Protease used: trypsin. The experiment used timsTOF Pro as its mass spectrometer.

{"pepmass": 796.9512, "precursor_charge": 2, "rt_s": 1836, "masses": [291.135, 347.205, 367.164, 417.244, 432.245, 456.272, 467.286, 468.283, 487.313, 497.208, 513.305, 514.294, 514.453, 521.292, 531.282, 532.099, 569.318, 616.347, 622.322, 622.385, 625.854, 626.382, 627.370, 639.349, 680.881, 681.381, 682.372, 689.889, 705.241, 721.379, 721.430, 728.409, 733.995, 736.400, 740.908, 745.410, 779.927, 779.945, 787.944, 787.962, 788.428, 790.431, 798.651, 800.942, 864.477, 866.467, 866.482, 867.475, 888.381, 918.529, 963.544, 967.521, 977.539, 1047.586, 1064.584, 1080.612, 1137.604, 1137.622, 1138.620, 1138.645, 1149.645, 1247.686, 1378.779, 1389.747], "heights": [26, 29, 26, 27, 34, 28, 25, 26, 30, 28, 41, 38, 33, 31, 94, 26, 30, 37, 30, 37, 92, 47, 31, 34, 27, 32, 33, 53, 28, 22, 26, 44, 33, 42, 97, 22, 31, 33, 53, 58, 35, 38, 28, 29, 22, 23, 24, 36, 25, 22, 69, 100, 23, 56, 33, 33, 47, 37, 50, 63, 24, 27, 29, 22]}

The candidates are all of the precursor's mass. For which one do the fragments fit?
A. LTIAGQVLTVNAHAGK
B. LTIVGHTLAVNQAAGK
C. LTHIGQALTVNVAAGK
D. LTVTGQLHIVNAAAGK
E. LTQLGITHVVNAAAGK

LTQLGITHVVNAAAGK, labeled E. The matched b and y ions number 4 for A, 3 for B, 3 for C, 6 for D and 15 for E.

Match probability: 0.99
Fragment assignments: 417.244 [y5], 531.282 [y6], 866.482 [y9], 967.521 [y10], 1080.612 [y11], 1137.622 [y12], 569.318 [y12++], 625.854 [y13++], 1378.779 [y14], 689.889 [y14++], 456.272 [b4], 513.305 [b5], 626.382 [b6], 864.477 [b8], 963.544 [b9], 1247.686 [b12], 1389.747 [b14], 680.881 [y14-H2O++], 681.381 [y14-NH3++], 787.962 [prec-H2O++], 788.428 [prec-NH3++], 1138.620 [y12 iso1]